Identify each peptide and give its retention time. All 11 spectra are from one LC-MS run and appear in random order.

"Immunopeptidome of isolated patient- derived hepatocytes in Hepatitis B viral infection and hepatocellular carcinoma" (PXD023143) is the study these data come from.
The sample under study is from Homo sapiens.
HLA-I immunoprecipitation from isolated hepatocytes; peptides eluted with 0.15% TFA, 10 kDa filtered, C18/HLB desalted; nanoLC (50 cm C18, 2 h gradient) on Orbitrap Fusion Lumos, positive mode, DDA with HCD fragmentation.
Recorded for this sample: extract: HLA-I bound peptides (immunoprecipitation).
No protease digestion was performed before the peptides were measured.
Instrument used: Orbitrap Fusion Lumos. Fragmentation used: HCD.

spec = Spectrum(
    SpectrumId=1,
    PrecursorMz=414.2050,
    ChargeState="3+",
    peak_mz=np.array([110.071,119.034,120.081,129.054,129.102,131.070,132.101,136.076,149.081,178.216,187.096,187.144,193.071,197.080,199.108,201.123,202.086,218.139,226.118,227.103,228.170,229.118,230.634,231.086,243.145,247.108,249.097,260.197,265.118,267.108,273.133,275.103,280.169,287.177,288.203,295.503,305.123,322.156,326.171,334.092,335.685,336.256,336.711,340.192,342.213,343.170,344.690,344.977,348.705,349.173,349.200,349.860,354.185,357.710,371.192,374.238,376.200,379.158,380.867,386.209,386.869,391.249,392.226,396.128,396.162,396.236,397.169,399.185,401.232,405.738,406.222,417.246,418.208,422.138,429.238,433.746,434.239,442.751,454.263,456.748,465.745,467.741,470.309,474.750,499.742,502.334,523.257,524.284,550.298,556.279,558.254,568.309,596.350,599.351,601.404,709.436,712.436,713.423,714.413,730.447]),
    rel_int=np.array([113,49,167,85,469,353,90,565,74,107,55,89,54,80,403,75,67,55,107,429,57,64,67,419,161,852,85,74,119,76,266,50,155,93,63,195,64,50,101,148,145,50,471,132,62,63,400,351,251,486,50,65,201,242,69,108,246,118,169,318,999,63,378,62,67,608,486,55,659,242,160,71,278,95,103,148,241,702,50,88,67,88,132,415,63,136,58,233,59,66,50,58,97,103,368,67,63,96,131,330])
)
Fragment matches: y1 = 132.101; y2 = 288.203; y3 = 417.246; y4++ = 287.177; y5++ = 336.711; y6++ = 401.232; y7++ = 474.750; y8++ = 556.279; y8+++ = 371.192; y6-H2O++ = 392.226; y7-CH4SO++ = 442.751; y7-H2O++ = 465.745; y8-CH4SO++ = 524.284; b2-H2O = 275.103; b3-H2O = 422.138; a2 = 265.118; imm(Y) = 136.076
Possible sequences:
1. EYM(ox)EVRERI: 0.99
Elution time: 37.5 minutes

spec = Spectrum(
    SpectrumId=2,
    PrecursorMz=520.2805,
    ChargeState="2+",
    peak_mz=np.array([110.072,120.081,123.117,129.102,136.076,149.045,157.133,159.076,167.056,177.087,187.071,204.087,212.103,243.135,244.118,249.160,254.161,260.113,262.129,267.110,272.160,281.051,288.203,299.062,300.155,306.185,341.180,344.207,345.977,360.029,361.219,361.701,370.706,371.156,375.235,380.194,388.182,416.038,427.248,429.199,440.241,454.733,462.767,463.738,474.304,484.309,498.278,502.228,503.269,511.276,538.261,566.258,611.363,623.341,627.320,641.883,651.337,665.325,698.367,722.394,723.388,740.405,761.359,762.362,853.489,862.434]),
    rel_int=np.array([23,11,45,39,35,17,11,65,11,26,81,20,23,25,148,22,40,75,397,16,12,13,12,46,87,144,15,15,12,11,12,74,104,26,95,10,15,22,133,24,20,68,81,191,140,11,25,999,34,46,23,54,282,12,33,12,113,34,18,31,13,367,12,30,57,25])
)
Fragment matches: y2 = 288.203; y3 = 375.235; y4 = 474.304; y5 = 611.363; y5++ = 306.185; y6 = 740.405; y6++ = 370.706; y7 = 853.489; y7++ = 427.248; y8++ = 462.767; b2 = 187.071; b3 = 300.155; b4 = 429.199; b5 = 566.258; b6 = 665.325; b8++ = 454.733; y6-H2O = 722.394; y6-H2O++ = 361.701; a2 = 159.076; a3 = 272.160; a5 = 538.261; p-H2O++ = 511.276; int. IE = 243.135; int. EH = 267.110; int. IEH = 380.194; imm(H) = 110.072
Possible sequences:
1. DAIEHVSRI: 0.99
Elution time: 41.7 minutes

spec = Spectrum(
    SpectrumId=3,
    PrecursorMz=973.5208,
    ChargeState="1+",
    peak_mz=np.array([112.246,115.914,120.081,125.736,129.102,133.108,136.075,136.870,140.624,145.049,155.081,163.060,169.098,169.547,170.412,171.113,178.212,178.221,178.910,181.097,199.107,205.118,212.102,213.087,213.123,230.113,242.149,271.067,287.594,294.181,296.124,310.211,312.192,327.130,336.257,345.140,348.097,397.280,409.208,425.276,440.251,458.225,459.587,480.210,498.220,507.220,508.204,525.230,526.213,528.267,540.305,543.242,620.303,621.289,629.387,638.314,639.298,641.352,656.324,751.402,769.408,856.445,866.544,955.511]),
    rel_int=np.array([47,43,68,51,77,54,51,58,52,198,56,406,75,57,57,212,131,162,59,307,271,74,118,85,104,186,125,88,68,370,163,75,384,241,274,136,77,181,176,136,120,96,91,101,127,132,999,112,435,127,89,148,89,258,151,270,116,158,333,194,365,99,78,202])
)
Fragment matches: y2 = 205.118; y6 = 629.387; b2 = 230.113; b3 = 345.140; b5 = 543.242; b6 = 656.324; b7 = 769.408; b8 = 856.445; b5-H2O = 525.230; b5-NH3 = 526.213; b6-H2O = 638.314; b6-NH3 = 639.298; b7-H2O = 751.402; p-H2O = 955.511; int. PTL-H2O = 294.181; int. PTL = 312.192; int. PTLL = 425.276
Possible sequences:
1. QTDPTLLSV: 0.99
Elution time: 70.3 minutes

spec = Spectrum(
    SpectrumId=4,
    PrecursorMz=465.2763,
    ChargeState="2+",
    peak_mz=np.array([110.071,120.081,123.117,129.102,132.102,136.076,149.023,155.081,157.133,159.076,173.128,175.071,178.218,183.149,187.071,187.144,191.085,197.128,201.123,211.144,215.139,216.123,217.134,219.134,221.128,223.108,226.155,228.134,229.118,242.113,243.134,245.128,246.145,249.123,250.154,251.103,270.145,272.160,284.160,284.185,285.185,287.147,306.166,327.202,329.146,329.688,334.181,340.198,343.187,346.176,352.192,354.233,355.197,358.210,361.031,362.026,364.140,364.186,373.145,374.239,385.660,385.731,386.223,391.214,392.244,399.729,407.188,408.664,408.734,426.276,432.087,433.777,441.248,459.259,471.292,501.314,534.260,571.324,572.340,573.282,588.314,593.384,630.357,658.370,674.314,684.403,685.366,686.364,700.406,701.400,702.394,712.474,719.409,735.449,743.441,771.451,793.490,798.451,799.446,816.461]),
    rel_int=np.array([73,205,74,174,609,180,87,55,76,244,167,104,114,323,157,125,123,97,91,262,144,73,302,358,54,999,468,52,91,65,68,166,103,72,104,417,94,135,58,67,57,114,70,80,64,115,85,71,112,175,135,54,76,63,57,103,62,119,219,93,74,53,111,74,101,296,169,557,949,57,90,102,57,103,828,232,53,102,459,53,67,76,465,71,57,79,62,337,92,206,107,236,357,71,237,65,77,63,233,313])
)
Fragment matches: y1 = 132.102; y2 = 246.145; y3 = 374.239; y4 = 471.292; y5 = 572.340; y6 = 719.409; y7 = 816.461; y7++ = 408.734; b2 = 211.144; b3 = 358.210; b4 = 459.259; b6 = 684.403; b7 = 798.451; b7++ = 399.729; y2-H2O = 228.134; y2-NH3 = 229.118; y6-H2O = 701.400; b3-H2O = 340.198; b4-H2O = 441.248; b7-NH3++ = 391.214; a2 = 183.149; int. TPK = 327.202; int. PFT = 346.176; int. PFTPK = 571.324; int. PFTPKN = 685.366; imm(F) = 120.081
Possible sequences:
1. LPFTPKNI: 0.99
Elution time: 61.9 minutes

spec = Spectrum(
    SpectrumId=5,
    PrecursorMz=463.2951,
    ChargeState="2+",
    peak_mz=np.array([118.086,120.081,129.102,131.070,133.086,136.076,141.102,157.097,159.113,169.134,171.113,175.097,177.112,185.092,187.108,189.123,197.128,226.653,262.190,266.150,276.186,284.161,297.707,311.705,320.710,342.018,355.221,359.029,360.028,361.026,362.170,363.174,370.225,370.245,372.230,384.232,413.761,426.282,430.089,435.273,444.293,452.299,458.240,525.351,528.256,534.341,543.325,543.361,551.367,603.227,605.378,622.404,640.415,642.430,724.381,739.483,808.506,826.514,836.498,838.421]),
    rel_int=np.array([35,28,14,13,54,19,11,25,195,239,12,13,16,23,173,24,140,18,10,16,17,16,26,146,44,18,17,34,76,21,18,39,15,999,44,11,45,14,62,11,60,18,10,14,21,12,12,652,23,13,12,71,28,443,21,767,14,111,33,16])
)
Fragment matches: y1 = 118.086; y2 = 189.123; y4 = 444.293; y5 = 543.361; y6 = 642.430; y7 = 739.483; y7++ = 370.245; y8 = 826.514; y8++ = 413.761; b2 = 187.108; b3 = 284.161; b8 = 808.506; y2-H2O = 171.113; y4-H2O = 426.282; b3-H2O = 266.150; a2 = 159.113; int. SP-CO = 157.097; int. PV-CO = 169.134; int. SP = 185.092; int. PV = 197.128; int. PVVR = 452.299; int. PVVRV = 551.367; int. PVVRVA = 622.404
Possible sequences:
1. VSPVVRVAV: 0.99
Elution time: 55.7 minutes

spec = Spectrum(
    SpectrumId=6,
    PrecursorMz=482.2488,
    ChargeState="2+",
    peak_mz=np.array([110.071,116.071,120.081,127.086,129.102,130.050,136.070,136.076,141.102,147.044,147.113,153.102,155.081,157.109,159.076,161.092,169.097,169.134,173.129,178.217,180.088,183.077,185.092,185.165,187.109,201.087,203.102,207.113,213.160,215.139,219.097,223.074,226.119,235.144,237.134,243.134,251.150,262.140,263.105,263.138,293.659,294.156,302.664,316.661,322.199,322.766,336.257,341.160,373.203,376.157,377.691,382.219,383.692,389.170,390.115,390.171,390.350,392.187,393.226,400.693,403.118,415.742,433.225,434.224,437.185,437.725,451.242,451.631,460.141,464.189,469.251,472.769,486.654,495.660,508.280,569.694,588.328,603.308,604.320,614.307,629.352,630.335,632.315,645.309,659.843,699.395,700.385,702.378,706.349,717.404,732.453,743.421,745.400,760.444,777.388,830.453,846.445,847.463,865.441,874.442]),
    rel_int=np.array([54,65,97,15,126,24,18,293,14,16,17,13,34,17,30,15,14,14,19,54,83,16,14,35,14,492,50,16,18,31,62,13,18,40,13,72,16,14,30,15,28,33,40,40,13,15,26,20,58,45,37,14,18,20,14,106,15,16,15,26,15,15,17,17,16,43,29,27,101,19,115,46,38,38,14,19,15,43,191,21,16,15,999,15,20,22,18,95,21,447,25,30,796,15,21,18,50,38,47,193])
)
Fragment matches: y2 = 219.097; b4 = 382.219; b5 = 469.251; b6 = 632.315; b6++ = 316.661; b7 = 745.400; b7++ = 373.203; b8 = 874.442; b8++ = 437.725; y2-H2O = 201.087; b2-NH3 = 237.134; b5-H2O = 451.242; b6-H2O = 614.307; a6 = 604.320; a7 = 717.404; a8 = 846.445; int. PA-CO = 141.102; int. PA = 169.097; int. LE-CO = 215.139; int. PAG = 226.119; int. LE = 243.134; imm(Y) = 136.076
Possible sequences:
1. RPAGSYLEA: 0.99
Elution time: 41.1 minutes

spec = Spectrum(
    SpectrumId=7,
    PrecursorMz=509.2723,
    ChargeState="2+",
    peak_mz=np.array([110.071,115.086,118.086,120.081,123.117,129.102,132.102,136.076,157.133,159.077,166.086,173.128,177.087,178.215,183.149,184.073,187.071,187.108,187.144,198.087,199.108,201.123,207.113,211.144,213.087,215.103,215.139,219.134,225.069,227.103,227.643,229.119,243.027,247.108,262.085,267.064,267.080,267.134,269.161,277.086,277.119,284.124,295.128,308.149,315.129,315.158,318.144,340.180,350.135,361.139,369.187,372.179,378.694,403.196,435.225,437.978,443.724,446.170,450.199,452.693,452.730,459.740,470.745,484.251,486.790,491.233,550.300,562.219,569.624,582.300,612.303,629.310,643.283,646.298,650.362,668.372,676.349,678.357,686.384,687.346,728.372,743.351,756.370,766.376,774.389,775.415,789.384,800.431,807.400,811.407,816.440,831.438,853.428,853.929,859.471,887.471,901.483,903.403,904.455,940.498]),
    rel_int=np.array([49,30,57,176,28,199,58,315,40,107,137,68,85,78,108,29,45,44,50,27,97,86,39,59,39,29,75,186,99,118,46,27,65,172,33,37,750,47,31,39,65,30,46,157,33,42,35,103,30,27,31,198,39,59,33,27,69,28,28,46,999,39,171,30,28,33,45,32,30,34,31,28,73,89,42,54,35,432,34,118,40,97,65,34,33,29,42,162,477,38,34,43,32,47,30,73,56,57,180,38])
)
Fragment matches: y1 = 118.086; y4 = 550.300; y6 = 678.357; y7 = 807.400; y8 = 904.455; y8++ = 452.730; b2 = 211.144; y2-H2O = 229.119; y7-H2O = 789.384; y8-H2O++ = 443.724; a2 = 183.149; int. PEG = 284.124; imm(F) = 120.081
Possible sequences:
1. LPEGAFREV: 0.99
Probably co-isolated: DAYALNHTL (2+, m/z 509.25): y1 = 132.102; b2 = 187.071; b3 = 350.135; y4 = 484.251; y6 = 668.372; y7 = 831.438
Elution time: 54.9 minutes

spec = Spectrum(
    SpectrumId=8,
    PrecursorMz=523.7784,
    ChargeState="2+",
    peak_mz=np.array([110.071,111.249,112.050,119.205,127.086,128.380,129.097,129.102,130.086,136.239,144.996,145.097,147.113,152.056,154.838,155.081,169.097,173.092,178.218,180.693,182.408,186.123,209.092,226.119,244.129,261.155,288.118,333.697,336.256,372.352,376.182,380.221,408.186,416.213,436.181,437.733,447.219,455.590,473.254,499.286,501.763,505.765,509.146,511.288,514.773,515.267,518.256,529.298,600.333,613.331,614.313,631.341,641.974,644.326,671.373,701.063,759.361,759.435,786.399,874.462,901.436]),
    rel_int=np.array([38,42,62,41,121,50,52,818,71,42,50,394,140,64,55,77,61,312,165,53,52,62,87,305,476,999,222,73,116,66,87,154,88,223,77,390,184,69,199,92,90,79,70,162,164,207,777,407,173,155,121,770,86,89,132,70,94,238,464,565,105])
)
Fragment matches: y1 = 147.113; y2 = 261.155; y3 = 376.182; y4 = 447.219; y5 = 518.256; y6 = 631.341; y7 = 759.435; y7++ = 380.221; y8 = 874.462; y8++ = 437.733; y9++ = 473.254; b2 = 173.092; b3 = 288.118; b4 = 416.213; b5 = 529.298; b6 = 600.333; b7 = 671.373; b8 = 786.399; y1-H2O = 129.102; y1-NH3 = 130.086; y2-NH3 = 244.129; y6-H2O = 613.331; y6-NH3 = 614.313; b2-H2O = 155.081; b5-H2O = 511.288; a2 = 145.097; p-H2O++ = 514.773; p-NH3++ = 515.267
Possible sequences:
1. TADKIAADNK: 0.99
Elution time: 22.1 minutes

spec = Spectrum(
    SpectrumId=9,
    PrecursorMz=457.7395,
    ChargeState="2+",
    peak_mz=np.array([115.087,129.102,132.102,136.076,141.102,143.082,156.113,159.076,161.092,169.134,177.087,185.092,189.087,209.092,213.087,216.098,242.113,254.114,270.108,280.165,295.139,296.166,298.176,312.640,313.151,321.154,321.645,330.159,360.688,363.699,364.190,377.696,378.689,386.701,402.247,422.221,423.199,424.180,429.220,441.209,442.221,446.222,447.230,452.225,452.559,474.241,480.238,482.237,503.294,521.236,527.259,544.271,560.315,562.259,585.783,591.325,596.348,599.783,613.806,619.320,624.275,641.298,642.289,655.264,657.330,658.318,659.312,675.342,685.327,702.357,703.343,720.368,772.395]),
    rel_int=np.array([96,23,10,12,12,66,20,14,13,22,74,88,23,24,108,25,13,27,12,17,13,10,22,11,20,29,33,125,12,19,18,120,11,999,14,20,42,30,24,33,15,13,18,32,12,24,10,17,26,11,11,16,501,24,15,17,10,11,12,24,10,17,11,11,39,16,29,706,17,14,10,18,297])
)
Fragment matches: y1 = 132.102; y3 = 402.247; y4 = 503.294; y5 = 560.315; y6 = 675.342; y7 = 772.395; y7++ = 386.701; y8++ = 422.221; b2 = 143.082; y6-H2O = 657.330; y6-NH3 = 658.318; y7-H2O++ = 377.696; a2 = 115.087; int. GT = 159.076; int. PD-CO = 185.092; int. PD = 213.087; int. PDG = 270.108; int. GTRN = 429.220; int. PDGTR = 527.259; int. PDGTRN = 641.298
Possible sequences:
1. AAPDGTRNL: 0.99
Elution time: 30.9 minutes

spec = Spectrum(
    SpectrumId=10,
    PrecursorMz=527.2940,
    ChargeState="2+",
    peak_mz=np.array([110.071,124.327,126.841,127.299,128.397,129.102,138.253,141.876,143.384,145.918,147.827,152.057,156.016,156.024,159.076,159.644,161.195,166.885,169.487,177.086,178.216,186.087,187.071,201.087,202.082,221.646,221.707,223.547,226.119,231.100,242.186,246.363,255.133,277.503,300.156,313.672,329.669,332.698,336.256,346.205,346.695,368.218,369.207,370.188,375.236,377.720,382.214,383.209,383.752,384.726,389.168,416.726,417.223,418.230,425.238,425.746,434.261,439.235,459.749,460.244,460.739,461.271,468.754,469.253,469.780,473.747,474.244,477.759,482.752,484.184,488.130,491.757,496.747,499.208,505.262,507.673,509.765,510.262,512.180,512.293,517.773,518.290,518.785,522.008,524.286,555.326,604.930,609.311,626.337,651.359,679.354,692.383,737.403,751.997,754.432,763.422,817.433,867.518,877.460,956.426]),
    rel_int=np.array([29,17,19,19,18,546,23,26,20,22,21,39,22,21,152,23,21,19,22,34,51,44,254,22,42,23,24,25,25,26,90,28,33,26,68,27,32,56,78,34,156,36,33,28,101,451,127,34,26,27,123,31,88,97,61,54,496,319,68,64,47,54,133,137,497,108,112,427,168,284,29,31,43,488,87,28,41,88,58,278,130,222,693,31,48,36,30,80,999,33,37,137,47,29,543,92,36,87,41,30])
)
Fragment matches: y3 = 375.236; y4 = 512.293; y5 = 626.337; y5++ = 313.672; y6 = 754.432; y6++ = 377.720; y7 = 867.518; y7++ = 434.261; y8++ = 469.780; b2 = 187.071; b3 = 300.156; b6 = 679.354; b7++ = 418.230; b8++ = 468.754; y5-NH3 = 609.311; y6-NH3 = 737.403; y6-NH3++ = 369.207; y7-NH3++ = 425.746; y8-NH3++ = 461.271; b5-H2O = 524.286; b8-H2O++ = 459.749; b8-NH3++ = 460.244; a2 = 159.076; a6 = 651.359; p-H2O++ = 518.290; p-NH3++ = 518.785; int. LK = 242.186; imm(H) = 110.071; b8++ isotope = 469.253
Possible sequences:
1. DALKNHRTV: 0.99
Probably co-isolated: TPRLSHANSA (2+, m/z 527.28): y2 = 177.086; b5 = 555.326; b6 = 692.383; b7 = 763.422; b8 = 877.460
Elution time: 21.0 minutes

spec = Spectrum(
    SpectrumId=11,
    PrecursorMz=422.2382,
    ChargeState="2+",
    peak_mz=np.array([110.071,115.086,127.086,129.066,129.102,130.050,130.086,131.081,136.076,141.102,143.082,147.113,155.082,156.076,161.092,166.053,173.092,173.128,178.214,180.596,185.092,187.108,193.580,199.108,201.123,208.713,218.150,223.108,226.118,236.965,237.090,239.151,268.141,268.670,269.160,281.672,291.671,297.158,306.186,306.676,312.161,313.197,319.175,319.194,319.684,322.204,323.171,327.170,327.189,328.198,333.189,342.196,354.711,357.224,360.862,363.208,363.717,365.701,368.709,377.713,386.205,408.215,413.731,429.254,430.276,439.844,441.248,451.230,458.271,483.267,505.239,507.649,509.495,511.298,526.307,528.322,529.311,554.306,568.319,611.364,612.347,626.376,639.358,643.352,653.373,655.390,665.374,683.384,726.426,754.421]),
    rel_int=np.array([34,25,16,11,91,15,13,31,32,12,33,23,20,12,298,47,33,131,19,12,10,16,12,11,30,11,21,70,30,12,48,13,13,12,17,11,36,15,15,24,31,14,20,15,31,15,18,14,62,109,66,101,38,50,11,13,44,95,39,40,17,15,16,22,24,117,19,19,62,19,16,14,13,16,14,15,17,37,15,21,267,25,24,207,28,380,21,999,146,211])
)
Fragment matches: y2 = 161.092; y5 = 386.205; y7 = 643.352; b2 = 201.123; b3 = 357.224; b4 = 458.271; b6 = 612.347; b6++ = 306.676; b7 = 683.384; b7++ = 342.196; b8 = 754.421; b8++ = 377.713; y2-H2O = 143.082; b4-NH3 = 441.248; b5-H2O++ = 269.160; b7-H2O = 665.374; b7-H2O++ = 333.189; b8-H2O++ = 368.709; a2 = 173.128; a4 = 430.276; a7 = 655.390; a8 = 726.426; int. PG-CO = 127.086; int. GA = 129.066; int. PG = 155.082; int. TP = 199.108; int. PGA = 226.118; int. PGAA = 297.158
Possible sequences:
1. TVRTPGAAA: 0.98
Elution time: 25.9 minutes